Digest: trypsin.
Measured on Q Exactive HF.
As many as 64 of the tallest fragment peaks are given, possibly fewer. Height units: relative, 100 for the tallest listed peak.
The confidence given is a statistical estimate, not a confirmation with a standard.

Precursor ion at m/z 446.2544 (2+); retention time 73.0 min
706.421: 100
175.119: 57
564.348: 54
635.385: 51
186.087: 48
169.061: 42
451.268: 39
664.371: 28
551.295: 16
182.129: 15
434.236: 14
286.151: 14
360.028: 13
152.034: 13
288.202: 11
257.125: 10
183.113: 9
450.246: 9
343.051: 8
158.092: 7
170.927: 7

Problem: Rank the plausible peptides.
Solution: GQAALYLR
Estimated confidence: confident

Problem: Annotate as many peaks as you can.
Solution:
158.092: a2
169.061: b2-NH3
175.119: y1
186.087: b2
257.125: b3
288.202: y2
434.236: y3-NH3
451.268: y3
564.348: y4
635.385: y5
706.421: y6

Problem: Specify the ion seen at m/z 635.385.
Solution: Ion: y5. m/z: 635.385. Corresponds to the last 5 residues (ALYLR), charge 1+.

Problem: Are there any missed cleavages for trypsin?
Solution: No missed cleavages.